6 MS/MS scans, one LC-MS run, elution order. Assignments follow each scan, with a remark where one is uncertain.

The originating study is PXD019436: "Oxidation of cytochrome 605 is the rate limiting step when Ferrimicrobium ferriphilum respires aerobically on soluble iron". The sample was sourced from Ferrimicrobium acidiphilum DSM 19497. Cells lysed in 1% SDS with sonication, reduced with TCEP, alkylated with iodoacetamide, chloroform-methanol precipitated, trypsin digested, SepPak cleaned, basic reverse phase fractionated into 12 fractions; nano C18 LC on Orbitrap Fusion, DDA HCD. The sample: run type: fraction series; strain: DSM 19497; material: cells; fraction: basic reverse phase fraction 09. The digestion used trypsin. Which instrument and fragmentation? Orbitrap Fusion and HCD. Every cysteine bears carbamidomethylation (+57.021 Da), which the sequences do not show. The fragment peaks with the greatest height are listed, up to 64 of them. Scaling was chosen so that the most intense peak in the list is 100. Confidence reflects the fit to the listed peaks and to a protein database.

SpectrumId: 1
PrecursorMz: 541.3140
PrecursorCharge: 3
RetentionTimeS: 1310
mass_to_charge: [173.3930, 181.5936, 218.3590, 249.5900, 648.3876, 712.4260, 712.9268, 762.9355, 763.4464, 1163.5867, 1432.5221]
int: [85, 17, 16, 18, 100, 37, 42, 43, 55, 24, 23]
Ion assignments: 648.39 (y12++), 712.43 (y13++), 712.93 (y13++ M+1), 762.94 (y14++)
Peptide matches:
1. PTQPLRPIATTTPTK 60%
2. other 40%

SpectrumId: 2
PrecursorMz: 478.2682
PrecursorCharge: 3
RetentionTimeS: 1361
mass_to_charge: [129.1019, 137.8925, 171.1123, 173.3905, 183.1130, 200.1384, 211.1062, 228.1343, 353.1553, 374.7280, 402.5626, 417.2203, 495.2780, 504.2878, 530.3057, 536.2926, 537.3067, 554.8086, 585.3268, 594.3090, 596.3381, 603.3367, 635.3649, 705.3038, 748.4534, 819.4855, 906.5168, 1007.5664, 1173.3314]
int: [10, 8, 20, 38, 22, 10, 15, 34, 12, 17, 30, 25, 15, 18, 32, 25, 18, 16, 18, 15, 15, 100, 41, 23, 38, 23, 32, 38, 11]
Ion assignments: 129.10 (y1-H2O), 200.14 (a2), 211.11 (b2-NH3), 228.13 (b2), 374.73 (y6++), 402.56 (y11+++), 495.28 (y9-H2O++), 504.29 (y9++), 536.29 (y4), 554.81 (y10++), 594.31 (b11++), 603.34 (y11++), 635.36 (y5), 748.45 (y6), 819.49 (y7), 906.52 (y8), 1007.57 (y9)
Peptide matches:
1. INPTTSAIVH[+15.9949]HVK 35%
2. INPTTSAIVHH[+15.9949]VK 35%
3. other 30%
Localization is not certain.

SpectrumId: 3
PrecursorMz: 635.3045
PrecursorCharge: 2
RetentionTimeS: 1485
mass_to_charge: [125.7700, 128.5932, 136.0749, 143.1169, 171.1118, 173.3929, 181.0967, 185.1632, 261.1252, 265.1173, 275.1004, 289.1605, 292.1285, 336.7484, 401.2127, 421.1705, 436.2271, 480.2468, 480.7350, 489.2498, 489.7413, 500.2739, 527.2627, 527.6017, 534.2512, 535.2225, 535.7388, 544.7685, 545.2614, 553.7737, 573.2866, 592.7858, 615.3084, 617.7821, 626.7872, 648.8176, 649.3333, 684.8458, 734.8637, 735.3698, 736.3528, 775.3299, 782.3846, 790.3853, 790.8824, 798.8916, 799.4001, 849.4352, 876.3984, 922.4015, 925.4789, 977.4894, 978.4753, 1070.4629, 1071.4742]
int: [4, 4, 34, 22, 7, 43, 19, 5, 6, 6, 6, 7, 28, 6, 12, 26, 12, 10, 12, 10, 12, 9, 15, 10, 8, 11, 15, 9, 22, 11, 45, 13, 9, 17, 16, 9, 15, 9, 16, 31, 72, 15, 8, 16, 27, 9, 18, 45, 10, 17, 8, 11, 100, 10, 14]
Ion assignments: 136.07 (Imm-Y), 275.10 (b2-NH3), 289.16 (y2), 292.13 (b2), 421.17 (b3), 436.23 (y3), 489.74 (y7++), 534.25 (b4), 545.26 (y8-NH3++), 553.77 (y8++), 573.29 (y4), 626.79 (prec-NH3++), 736.35 (y5), 849.44 (y6), 978.48 (y7)
Peptide matches:
1. YQQ[+0.9840]LYHFNR 99%

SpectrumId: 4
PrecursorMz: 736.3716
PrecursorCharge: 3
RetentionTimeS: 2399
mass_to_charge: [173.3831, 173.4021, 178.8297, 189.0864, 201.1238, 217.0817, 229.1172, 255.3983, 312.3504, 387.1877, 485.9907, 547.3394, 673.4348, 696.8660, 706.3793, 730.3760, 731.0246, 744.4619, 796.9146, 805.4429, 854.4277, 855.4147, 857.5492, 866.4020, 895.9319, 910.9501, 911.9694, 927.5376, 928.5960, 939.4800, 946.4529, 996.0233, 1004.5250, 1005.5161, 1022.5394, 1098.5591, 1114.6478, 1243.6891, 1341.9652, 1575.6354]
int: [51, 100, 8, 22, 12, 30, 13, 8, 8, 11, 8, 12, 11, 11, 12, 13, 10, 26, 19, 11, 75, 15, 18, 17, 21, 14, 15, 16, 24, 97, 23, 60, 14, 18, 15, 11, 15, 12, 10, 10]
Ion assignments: 189.09 (a2), 201.12 (ID-CO internal), 217.08 (b2), 229.12 (ID internal), 387.19 (b4), 547.34 (y4), 696.87 (y11++), 730.38 (prec-H2O+++), 796.91 (y13++), 854.43 (y14++), 910.95 (y15++), 939.48 (y16++), 996.02 (y17++), 1005.52 (y8-NH3), 1022.54 (y8)
Peptide matches:
1. SELGIDEAEQLFQAQ[+0.9840]PFKR 50%
2. SELGIDEAEQLFQ[+0.9840]AQPFKR 35%
3. other 15%
Localization is not certain.

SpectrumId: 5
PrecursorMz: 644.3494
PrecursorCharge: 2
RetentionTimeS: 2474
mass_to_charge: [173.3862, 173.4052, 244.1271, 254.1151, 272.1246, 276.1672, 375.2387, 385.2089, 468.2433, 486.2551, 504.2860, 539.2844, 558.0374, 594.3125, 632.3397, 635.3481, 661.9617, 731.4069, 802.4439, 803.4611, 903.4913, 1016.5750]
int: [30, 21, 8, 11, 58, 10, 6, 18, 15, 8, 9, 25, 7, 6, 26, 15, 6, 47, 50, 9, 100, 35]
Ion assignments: 244.13 (a3), 254.12 (b3-H2O), 272.12 (b3), 276.17 (y2), 375.24 (y3), 385.21 (b4), 468.24 (b5-H2O), 486.26 (b5), 539.28 (b6-H2O), 632.34 (y5), 635.35 (prec-H2O++), 731.41 (y6), 802.44 (y7), 903.49 (y8), 1016.58 (y9)
Peptide matches:
1. [+27.9949]-GSVLTAVQEVTR 90%

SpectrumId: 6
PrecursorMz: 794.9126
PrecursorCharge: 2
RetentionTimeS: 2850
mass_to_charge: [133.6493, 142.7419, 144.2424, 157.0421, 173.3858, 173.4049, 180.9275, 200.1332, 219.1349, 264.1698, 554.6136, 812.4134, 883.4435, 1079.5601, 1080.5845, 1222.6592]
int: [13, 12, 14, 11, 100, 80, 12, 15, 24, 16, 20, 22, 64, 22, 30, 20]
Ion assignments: 219.13 (y2), 812.41 (b6), 883.44 (b7), 1079.56 (b9)
Peptide matches:
1. FLHDWLAPVFGSSL 90%